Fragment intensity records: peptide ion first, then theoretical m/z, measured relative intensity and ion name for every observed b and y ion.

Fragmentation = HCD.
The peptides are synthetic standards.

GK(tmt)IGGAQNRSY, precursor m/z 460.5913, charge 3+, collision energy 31
182.081 6 y_1
269.113 3 y_2
415.287 100 b_2
425.214 4 y_3
528.371 14 b_3
539.257 24 y_4
585.392 7 b_4
642.414 4 b_5
667.316 29 y_5
713.451 2 b_6
738.353 11 y_6
795.374 29 y_7
852.396 48 y_8
965.480 3 y_9

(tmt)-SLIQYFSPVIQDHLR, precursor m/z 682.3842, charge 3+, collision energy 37
175.119 16 y_1
288.203 4 y_2
317.202 6 b_1
391.219 4 y_6^2+
425.262 34 y_3
430.286 35 b_2
440.754 2 y_7^2+
489.280 15 y_8^2+
532.796 4 y_9^2+
540.289 12 y_4
543.370 49 b_3
668.347 22 y_5
671.429 100 b_4
781.432 31 y_6
834.492 50 b_5
880.500 15 y_7
977.553 61 y_8
981.561 11 b_6
1064.585 28 y_9
1068.593 10 b_7
1211.653 8 y_10
1374.716 4 y_11

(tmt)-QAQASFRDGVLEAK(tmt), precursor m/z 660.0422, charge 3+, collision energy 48
120.081 75 immonium F
358.229 100 b_1
376.276 51 y_1
429.266 59 b_2
447.313 60 y_2
557.324 73 b_3
567.299 7 b_8^2+
576.355 25 y_3
595.809 3 b_9^2+
628.362 42 b_4
645.344 5 b_10^2+
689.440 18 y_4
715.394 29 b_5
810.949 2 y_13^2+
845.529 5 y_6
862.462 7 b_6
960.556 2 y_7
1133.590 2 b_8

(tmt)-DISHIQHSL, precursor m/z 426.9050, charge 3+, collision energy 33
110.071 100 immonium H
132.102 16 y_1
219.134 20 y_2
341.690 40 b_4^2+
345.197 35 b_1
356.193 10 y_3
367.701 3 y_6^2+
398.232 15 b_5^2+
411.217 1 y_7^2+
458.281 23 b_2
462.261 32 b_6^2+
484.251 4 y_4
530.790 9 b_7^2+
545.313 49 b_3
574.307 6 b_8^2+
597.336 6 y_5
682.372 29 b_4
734.394 2 y_6
795.456 13 b_5
923.515 14 b_6